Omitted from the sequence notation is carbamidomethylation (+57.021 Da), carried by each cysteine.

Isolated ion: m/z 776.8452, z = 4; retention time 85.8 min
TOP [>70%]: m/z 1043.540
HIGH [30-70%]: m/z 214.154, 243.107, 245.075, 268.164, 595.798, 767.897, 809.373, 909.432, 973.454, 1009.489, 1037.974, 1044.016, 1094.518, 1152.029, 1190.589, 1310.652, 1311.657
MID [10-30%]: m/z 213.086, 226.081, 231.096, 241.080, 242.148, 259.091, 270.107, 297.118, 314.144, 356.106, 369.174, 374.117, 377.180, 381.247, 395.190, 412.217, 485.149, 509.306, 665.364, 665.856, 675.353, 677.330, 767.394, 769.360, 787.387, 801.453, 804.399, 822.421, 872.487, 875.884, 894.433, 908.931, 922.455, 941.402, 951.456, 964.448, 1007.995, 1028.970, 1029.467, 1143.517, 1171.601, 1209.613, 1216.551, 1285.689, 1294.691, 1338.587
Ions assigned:
mz,ion
356.11,EED-H2O internal
374.12,EED internal
787.39,y12++
908.93,y14++
909.43,y14++ isotope
964.45,y15-H2O++
973.45,y15++
1028.97,y16-H2O++
1029.47,y16-NH3++
1037.97,y16++
1094.52,y17++
1143.52,y18-NH3++
1152.03,y18++
1216.55,y19++
1338.59,y21++
Peptide candidates:
1. AVEEDEEDLEENEEDEQIRRELEEK [good, 90%]
Calculated monoisotopic mass: 3103.3589 Da; Share of listed intensity explained: 26%; Source protein: Proteasome assembly chaperone 1 (psmg1, A0A671TTW9); Taxon: Sparus aurata; Residues the ladder does not order: A1-E4, D5-E6, N12-E13, E14-K25
Probably mixed in: QITSISIGSAEGFNK (2+), giving b2+ 242.15, y8+ 809.37, y9+ 922.46, y10+ 1009.49, y12+ 1209.61, y13+ 1310.65

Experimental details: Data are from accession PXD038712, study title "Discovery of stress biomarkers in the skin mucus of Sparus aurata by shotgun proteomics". The sample was obtained from Sparus aurata. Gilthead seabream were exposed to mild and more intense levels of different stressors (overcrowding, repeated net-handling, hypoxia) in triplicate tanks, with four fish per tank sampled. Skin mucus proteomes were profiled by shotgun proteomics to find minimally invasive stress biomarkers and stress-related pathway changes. Conditions of this sample: material: skin mucus; treatment: hypoxia. Digestion: trypsin. Spectra were acquired on Q Exactive.